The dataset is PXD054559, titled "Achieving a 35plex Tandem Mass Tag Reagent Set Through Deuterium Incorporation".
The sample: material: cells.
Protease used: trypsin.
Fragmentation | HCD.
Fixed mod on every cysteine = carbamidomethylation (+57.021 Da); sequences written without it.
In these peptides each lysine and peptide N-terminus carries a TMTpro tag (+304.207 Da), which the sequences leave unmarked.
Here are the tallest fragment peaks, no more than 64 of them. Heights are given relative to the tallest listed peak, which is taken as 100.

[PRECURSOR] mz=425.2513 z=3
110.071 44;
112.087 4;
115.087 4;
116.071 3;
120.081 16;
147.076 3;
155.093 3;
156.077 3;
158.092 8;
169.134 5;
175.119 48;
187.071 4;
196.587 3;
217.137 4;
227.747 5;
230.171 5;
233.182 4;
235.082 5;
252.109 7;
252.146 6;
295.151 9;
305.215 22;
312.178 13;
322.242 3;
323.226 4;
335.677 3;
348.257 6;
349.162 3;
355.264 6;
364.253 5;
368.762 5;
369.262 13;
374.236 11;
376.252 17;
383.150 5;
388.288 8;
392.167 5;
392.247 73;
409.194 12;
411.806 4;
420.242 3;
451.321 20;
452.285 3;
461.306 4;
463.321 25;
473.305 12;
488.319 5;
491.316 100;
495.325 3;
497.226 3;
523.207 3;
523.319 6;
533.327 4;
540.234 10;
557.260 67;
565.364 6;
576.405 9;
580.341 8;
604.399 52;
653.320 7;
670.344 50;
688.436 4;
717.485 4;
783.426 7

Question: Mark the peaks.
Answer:
m/z 491.316: b2
m/z 392.247: b1
m/z 557.260: y4
m/z 604.399: b3
m/z 670.344: y5
m/z 175.119: y1
m/z 110.071: imm H
m/z 463.321: a2
m/z 305.215: intact tag
m/z 312.178: y2
m/z 473.305: b2-H2O
m/z 409.194: y3-NH3
m/z 540.234: y4-NH3
m/z 295.151: y2-NH3
m/z 576.405: a3
m/z 158.092: y1-NH3
m/z 252.109: internal NH
m/z 653.320: y5-NH3
m/z 783.426: y6
m/z 364.253: a1
m/z 383.150: internal MNH
m/z 717.485: b4
m/z 112.087: imm R-NH3
m/z 335.677: y5++

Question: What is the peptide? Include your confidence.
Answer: {"SVIIMNHR": "99%"}

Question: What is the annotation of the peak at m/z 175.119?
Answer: m/z 175.119 represents y1, namely the last residue (R), charge 1+.

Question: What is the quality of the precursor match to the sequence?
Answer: Theory gives m/z 425.2505; the error is then +1.8 ppm.